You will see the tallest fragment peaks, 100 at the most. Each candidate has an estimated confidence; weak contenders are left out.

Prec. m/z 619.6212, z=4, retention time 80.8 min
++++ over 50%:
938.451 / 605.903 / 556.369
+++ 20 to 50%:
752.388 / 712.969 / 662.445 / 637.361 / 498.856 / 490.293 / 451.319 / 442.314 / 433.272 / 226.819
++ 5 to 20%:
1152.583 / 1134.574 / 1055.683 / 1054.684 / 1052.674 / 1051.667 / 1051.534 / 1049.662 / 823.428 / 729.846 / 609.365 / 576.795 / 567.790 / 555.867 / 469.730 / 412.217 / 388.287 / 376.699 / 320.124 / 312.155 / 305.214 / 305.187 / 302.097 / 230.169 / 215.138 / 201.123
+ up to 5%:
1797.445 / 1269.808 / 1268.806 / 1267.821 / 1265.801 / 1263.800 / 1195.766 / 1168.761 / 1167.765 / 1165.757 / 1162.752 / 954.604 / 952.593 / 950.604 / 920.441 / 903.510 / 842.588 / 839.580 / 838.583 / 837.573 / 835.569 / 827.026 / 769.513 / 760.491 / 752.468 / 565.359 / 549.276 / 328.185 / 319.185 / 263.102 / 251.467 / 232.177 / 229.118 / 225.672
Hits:
- (+304.21)-QGFDADITIVDLK(+304.21)K(+304.21) - 99%
PTMs: a TMTpro tag on the N-terminus, a TMTpro tag on K13 and a TMTpro tag on K14
Theoretical neutral mass: 2474.4566 Da
Share of listed intensity explained: 73%
Cleavages seen: 13 of 13
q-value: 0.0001
Protein match: Dihydroorotase (pyrC, Q6MJT0)
Residues: 379-392
Precursor neutral mass: 2474.456 Da
Residues the ladder does not order: none
Peak assignments: {"internal DI-CO": 201.12, "internal IT": 215.14, "internal DI": 229.12, "internal FD": 263.10, "internal DAD": 302.10, "intact tag": 305.21, "internal GFD": 320.12, "internal IVD": 328.19, "b1": 433.27, "y2²⁺": 442.31, "y1": 451.32, "b2": 490.29, "y3²⁺": 498.86, "y4²⁺": 556.37, "y5²⁺": 605.90, "a3": 609.37, "b3": 637.36, "y6²⁺": 662.45, "y7²⁺": 712.97, "b4": 752.39, "internal VDLK(+304.21)": 760.49, "y8²⁺": 769.51, "b5": 823.43, "y9²⁺": 827.03, "b6-H2O": 920.44, "b6": 938.45, "b7": 1051.53, "b8-H2O": 1134.57, "b8": 1152.58}

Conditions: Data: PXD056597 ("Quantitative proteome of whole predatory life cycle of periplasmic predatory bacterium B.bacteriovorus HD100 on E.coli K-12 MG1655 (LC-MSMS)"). Sampled organism(s): Bdellovibrio bacteriovorus HD100. Sample conditions: strain: HD100 and K-12 MG1655; material: cell pellet; genotype: wild type; medium: Ca/HEPES buffer. Peptides were produced with trypsin as the protease. Instrument of acquisition: Orbitrap Fusion Lumos.